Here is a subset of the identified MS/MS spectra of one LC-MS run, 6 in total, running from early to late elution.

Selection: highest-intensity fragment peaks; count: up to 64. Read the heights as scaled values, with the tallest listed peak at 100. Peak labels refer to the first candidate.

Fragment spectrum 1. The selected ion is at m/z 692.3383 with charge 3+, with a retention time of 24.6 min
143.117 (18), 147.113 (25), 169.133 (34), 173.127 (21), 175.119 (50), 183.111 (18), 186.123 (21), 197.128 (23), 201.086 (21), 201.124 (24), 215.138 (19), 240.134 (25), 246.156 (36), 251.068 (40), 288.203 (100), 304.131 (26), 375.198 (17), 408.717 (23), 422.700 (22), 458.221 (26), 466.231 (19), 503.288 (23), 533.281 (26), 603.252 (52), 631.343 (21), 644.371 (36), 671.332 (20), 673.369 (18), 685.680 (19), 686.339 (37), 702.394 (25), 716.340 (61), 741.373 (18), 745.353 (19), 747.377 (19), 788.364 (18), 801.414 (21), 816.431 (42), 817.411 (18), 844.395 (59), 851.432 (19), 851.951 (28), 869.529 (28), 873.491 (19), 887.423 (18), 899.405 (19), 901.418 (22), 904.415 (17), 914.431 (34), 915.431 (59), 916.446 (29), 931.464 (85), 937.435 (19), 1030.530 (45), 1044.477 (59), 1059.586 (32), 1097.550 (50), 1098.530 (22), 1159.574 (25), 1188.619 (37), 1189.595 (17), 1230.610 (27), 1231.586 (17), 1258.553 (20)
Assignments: y1 +R 175.12; y2 +A 246.16; y3 +E 375.20; y4 +K 503.29; y5 +Q 631.34; y6 +A 702.39; y7 +N 816.43; y7++ 408.72; y8 +D 931.46; y8++ 466.23; y9 +V 1030.53; y10 +E 1159.57; y11 +A 1230.61; b5 603.25; b6 +L 716.34; b7 +Q 844.40; b7++ 422.70; b8 +A 915.43; b8++ 458.22; b9 +E 1044.48; b11 +VD 1258.55; y8-NH3 914.43; y12-NH3++ 671.33; y16-NH3++ 901.42; prec-NH3+++ 686.34; internal-AE 201.09
Interpretation: VRCDELQAEVDNAQKEAR picked at isotope +1
Assignment confidence: 90%

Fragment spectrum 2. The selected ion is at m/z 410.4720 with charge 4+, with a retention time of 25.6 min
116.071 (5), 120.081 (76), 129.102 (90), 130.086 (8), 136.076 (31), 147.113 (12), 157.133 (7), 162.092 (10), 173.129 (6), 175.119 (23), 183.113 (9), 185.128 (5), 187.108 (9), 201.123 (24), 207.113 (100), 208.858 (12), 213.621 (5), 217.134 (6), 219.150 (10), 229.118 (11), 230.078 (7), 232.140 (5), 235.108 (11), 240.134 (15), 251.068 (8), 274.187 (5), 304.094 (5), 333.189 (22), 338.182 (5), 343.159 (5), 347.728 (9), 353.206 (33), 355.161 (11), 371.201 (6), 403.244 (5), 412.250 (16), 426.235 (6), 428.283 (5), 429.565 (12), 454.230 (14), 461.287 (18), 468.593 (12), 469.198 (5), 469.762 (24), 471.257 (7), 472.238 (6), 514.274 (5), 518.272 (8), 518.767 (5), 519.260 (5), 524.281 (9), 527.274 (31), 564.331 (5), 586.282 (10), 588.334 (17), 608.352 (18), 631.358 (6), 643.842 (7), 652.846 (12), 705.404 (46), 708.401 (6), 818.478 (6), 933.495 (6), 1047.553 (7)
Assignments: y1 +R 175.12; y2 +G 232.14; y3 +T 333.19; y4 +K 461.29; y5 +F 608.35; y6 +P 705.40; y6++ 353.21; y9 +NDL 1047.55; y9++ 524.28; y10++ +K 588.33; y11++ +E 652.85; y12+++ +V 468.59; b2 +SF 235.11; y11-H2O++ 643.84; a2 207.11; internal-VE-CO 201.12; internal-VE 229.12; internal-ND 230.08; internal-NDL 343.16; internal-VEKN 471.26; immonium F 120.08
Interpretation: SFVEKNDLPFKTGR picked at isotope +1
Assignment confidence: 99%
Mods: none; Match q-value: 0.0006; Order not shown by the fragments: S1-F2, N6-L8

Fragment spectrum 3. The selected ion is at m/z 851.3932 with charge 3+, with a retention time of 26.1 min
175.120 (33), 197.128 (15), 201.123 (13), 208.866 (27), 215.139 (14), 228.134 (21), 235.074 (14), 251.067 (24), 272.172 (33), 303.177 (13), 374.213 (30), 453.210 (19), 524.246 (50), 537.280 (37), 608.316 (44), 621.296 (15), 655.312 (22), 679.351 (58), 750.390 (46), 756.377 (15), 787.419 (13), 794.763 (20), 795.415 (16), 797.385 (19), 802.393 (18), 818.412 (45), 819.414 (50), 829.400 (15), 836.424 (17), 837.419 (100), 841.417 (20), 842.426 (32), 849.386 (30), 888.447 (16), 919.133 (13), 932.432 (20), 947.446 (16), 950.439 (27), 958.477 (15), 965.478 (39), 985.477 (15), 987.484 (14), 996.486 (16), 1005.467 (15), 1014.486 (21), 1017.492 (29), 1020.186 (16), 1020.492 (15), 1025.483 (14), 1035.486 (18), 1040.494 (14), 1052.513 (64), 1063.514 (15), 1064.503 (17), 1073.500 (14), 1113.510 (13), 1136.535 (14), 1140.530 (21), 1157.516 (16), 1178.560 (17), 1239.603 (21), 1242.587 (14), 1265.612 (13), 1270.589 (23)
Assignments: y1 +R 175.12; y2 +Q 303.18; y3 +A 374.21; y4 +Y 537.28; y5 +A 608.32; y6 +A 679.35; y7 +A 750.39; y8 +S 837.42; y9 +Q 965.48; y10 +S 1052.51; b2 +SI 201.12; b4 +HD 453.21; b5 +A 524.25; b6 +P 621.30; b8 +PM 849.39; b9 +T 950.44; b10 +L 1063.51; b11 +D 1178.56; y8-H2O 819.41; y10-NH3 1035.49; y19-H2O++ 1005.47; b9-H2O 932.43; internal-TL-H2O 197.13; internal-TL 215.14; internal-SM[Oxidation] 235.07; internal-PPMTLD 655.31
Interpretation: SIHDAPPMTLDSSM[Oxidation]SQSAAAYAQR picked at isotope +1
Assignment confidence: 99%
Mods: oxidation on M14; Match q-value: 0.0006; Order not shown by the fragments: S1-I2, H3-D4, P7-M8, S12-M14

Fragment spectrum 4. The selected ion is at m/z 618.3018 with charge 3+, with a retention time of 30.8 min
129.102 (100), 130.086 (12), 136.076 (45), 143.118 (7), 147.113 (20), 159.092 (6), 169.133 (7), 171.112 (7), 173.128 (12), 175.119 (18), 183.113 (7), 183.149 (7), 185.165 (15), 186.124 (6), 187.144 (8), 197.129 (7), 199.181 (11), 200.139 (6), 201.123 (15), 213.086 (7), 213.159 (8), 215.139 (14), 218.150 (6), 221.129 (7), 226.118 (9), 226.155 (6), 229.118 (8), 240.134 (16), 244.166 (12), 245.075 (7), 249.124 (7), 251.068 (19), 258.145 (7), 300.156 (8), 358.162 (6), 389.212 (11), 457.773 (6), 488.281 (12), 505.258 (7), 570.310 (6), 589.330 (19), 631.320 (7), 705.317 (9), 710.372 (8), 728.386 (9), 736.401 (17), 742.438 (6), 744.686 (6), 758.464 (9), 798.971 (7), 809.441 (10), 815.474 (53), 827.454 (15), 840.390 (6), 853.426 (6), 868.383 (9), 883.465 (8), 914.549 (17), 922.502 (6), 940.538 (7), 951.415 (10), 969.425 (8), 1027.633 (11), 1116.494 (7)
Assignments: y1 +K 147.11; y2 +A 218.15; y4 +GN 389.21; y5 +V 488.28; y6 +T 589.33; y7 +F 736.40; y8 +F 883.47; b7 705.32; b8 +Y 868.38; b9 +T 969.43; b10 +F 1116.49; y1-H2O 129.10; y1-NH3 130.09; y2-H2O 200.14; y2-NH3 201.12; b9-H2O 951.42; internal-TVG-H2O 240.13; internal-TVG 258.15; immonium Y 136.08
Interpretation: SDRTGTSYTFFTVGNAK picked at isotope +1
Assignment confidence: 99%
Mods: none; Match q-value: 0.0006; Order not shown by the fragments: S1-S7, G14-N15

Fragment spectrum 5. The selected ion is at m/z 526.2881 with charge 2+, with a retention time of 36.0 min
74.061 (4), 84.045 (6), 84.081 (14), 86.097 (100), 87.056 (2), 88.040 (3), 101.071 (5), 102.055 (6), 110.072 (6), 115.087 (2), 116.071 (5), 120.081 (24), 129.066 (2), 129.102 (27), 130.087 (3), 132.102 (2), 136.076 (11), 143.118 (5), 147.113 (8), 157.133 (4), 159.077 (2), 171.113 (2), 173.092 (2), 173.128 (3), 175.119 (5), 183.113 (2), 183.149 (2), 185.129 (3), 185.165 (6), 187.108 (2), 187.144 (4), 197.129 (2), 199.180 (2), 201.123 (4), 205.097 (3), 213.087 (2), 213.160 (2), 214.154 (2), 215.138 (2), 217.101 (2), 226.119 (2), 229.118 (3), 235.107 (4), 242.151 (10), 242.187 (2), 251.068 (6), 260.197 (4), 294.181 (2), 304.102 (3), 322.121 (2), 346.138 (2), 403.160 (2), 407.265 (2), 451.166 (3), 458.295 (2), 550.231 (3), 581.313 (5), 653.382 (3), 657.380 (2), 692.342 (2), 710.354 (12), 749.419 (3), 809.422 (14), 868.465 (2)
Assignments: y1 +K 147.11; y2 +I 260.20; y3 +F 407.27; y5 +CA 581.31; y6 +E 710.35; y7 +V 809.42; b2 +AG 129.07; b3 +I 242.15; y1-H2O 129.10; y1-NH3 130.09; y2-H2O 242.19; y6-H2O 692.34; a2 101.07; a3 214.15; internal-GI-CO 143.12; internal-GI 171.11; internal-IV-CO 185.17; internal-VE-CO 201.12; internal-IV 213.16; internal-VE 229.12; internal-CAF 322.12; internal-ECAF 451.17; immonium E-H2O 84.05; immonium K-NH3 84.08; immonium L/I 86.10; immonium E 102.06; immonium F 120.08
Interpretation: AGIVECAFIK picked at isotope +1
Assignment confidence: 90%

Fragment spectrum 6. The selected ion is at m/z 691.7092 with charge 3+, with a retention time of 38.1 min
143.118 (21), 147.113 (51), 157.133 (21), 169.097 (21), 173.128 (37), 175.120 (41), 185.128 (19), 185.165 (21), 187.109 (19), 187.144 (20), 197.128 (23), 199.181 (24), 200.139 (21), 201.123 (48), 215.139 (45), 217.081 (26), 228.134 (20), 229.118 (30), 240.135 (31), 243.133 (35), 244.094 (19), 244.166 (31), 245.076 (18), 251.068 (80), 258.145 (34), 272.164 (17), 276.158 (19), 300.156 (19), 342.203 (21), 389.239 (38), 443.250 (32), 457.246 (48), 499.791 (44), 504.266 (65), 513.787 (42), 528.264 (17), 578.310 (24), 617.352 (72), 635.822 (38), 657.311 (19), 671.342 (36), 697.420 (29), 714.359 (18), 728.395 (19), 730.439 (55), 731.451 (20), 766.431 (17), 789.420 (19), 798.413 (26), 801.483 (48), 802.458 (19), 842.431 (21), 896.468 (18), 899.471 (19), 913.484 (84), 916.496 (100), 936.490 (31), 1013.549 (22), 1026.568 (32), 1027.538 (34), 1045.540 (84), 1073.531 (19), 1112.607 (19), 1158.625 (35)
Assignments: y1 +K 147.11; y2 +E 276.16; y3 +L 389.24; y4 +D 504.27; y5 +I 617.35; y6 +L 730.44; y8 +DA 916.50; y9 +E 1045.54; y10 +L 1158.63; y16++ 936.49; b2 +AK 200.14; b8 913.48; b8++ 457.25; b9 +L 1026.57; b9++ 513.79; b10++ +E 578.31; b11++ +D 635.82; b12++ +A 671.34; y2-H2O 258.15; y8-NH3 899.47; y9-H2O 1027.54; b7-H2O 766.43; b8-NH3 896.47; internal-AL-CO 157.13; internal-AL 185.13; internal-ID-CO 201.12; internal-EL-CO 215.14; internal-SE 217.08; internal-LN 228.13; internal-ID 229.12; internal-EL 243.13; internal-ED 245.08; internal-DAL 300.16; internal-LID 342.20
Interpretation: AKNRLNSELEDALIDLEK picked at isotope +2
Assignment confidence: 99%
Mods: none; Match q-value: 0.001; Order not shown by the fragments: A1-K2, N3-E8

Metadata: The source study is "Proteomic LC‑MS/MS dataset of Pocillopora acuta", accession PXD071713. The sample was sourced from Pocillopora acuta. Recorded for this sample: material: whole larvae (pool of 10); time: planula larva. Digestion protease: trypsin. Setup: Q Exactive HF, HCD.